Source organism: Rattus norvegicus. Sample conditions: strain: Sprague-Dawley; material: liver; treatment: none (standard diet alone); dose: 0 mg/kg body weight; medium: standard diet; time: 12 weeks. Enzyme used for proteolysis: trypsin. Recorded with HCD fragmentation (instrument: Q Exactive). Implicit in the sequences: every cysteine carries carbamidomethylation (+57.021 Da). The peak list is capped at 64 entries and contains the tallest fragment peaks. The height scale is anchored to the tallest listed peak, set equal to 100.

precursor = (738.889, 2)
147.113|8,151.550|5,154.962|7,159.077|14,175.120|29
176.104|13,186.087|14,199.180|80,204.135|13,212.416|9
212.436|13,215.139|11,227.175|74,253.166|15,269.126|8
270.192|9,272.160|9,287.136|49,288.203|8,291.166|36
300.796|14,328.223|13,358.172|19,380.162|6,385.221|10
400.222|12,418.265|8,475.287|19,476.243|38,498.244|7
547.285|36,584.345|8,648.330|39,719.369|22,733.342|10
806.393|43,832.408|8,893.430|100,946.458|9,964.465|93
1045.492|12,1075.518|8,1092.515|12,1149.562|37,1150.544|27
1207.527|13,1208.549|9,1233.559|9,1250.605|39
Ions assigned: 147.113: y1 +K | 204.135: y2 +G | 291.166: y3 +S | 476.243: y5 +GQ | 547.285: y6 +A | 648.330: y7 +T | 719.369: y8 +A | 806.393: y9 +S | 893.430: y10 +S | 964.465: y11 +A | 1092.515: y12 +Q | 1149.562: y13 +G | 1250.605: y14 +T | 227.175: b2 +LL | 328.223: b3 +T | 584.345: b6 +GQA | 946.458: y11-H2O | 1075.518: y12-NH3 | 1233.559: y14-NH3 | 199.180: a2 | 159.077: TG internal | 186.087: GQ internal | 215.139: LT internal | 269.126: TGQ-H2O internal | 272.160: LTG internal | 287.136: TGQ internal | 358.172: TGQA internal | 400.222: LTGQ internal
Rank 1: LLTGQASSATAGQSGK
Match confidence: confident, 99%
Formula: C60H105N19O24
Backbone bonds with an ion: 13 of 15
Protein: Acyl-CoA dehydrogenase family, member 10 (Acad10, A0ABZ3NNP8)
Protein positions: 569-584
Species: Rattus norvegicus
Neutral mass: 1475.763 Da